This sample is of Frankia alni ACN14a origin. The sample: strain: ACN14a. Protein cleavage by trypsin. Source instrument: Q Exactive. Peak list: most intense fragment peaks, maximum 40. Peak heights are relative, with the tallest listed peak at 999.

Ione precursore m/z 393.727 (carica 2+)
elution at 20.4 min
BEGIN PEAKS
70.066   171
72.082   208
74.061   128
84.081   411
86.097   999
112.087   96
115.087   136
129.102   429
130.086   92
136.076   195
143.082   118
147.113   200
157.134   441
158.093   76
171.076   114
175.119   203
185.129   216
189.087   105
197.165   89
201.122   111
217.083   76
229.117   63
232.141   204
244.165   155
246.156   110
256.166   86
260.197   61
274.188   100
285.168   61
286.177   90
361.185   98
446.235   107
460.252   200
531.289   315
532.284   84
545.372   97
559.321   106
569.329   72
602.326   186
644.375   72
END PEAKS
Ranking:
#1 LAAAGLDR: fair, 70%
Labelled peaks: 86.097: imm. L/I; 157.134: a2; 531.289: y5; 185.129: b2; 175.119: y1; 460.252: y4; 602.326: y6; 112.087: imm. R-NH3; 256.166: b3; 158.093: y1-NH3